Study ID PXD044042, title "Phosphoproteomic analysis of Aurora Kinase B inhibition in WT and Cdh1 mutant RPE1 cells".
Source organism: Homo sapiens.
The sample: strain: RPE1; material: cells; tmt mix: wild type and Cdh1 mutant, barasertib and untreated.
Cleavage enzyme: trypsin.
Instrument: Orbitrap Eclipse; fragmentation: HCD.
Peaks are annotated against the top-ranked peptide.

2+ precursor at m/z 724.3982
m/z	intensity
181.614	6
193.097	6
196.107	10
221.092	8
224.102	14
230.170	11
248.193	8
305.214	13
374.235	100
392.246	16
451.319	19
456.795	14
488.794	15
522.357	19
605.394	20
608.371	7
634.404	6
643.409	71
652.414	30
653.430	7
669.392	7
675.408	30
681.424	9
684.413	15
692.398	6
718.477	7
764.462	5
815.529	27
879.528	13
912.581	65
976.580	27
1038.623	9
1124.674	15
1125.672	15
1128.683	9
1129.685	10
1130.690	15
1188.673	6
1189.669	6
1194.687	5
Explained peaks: 451.319 y1 +K(tmtpro), 522.357 y2 +A, 669.392 y3 +M(ox), 879.528 y5 +PL, 976.580 y6 +P, 488.794 y6++, 605.394 y3-CH4SO, 718.477 y4-CH4SO, 764.462 y4-H2O, 815.529 y5-CH4SO, 912.581 y6-CH4SO, 456.795 y6-CH4SO++, 681.424 b4-H3PO4, 675.408 prec-H3PO4++, 692.398 prec-CH4SO++, 305.214 intact tag
Match: (tmtpro)-S(ph)PPLM(ox)AK(tmtpro) (99%)
Modified residues: a TMTpro tag on the N-terminus, phosphorylation on S1, oxidation on M5 and a TMTpro tag on K7 | Intensity explained: 42% | Cleavages seen: 5 of 6 | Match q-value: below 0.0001 | Protein match: DENN domain-containing protein 4C (DENND4C, Q5VZ89) | Taxon: Homo sapiens | Observed mass: 1446.782 Da